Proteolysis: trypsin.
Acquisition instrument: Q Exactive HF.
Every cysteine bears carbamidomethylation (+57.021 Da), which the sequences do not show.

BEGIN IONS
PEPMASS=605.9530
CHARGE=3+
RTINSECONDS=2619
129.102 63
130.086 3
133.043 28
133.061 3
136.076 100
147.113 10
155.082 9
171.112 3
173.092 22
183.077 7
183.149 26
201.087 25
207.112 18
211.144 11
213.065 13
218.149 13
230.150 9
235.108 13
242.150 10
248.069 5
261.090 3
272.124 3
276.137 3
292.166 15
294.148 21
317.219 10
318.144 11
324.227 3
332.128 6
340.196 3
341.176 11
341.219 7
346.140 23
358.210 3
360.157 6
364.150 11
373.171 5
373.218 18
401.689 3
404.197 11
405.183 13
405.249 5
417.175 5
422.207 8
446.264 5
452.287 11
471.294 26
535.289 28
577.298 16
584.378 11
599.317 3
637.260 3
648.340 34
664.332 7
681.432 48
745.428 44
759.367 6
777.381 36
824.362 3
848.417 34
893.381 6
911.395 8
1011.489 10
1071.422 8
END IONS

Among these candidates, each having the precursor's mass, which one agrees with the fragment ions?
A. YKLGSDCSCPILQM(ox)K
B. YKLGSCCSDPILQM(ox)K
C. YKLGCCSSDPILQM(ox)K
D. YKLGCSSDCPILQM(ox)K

A, namely YKLGSDCSCPILQM(ox)K. The matched b and y ions number 12 for A, 9 for B, 9 for C and 10 for D.

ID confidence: firm, 99%
Peak assignments: 147.113 = y1; 294.148 = y2; 422.207 = y3; 535.289 = y4; 745.428 = y6; 373.218 = y6(2+); 292.166 = b2; 405.249 = b3; 664.332 = b6; 824.362 = b7; 911.395 = b8; 1071.422 = b9; 129.102 = y1-18; 130.086 = y1-17; 230.150 = y2-64; 276.137 = y2-18; 358.210 = y3-64; 404.197 = y3-18; 405.183 = y3-17; 471.294 = y4-64; 584.378 = y5-64; 681.432 = y6-64; 341.219 = y6-64(2+); 893.381 = b8-18; 324.227 = internal-PIL; 373.171 = internal-LGSD; 452.287 = internal-PILQ; 133.043 = C(cam) immonium; 136.076 = Y immonium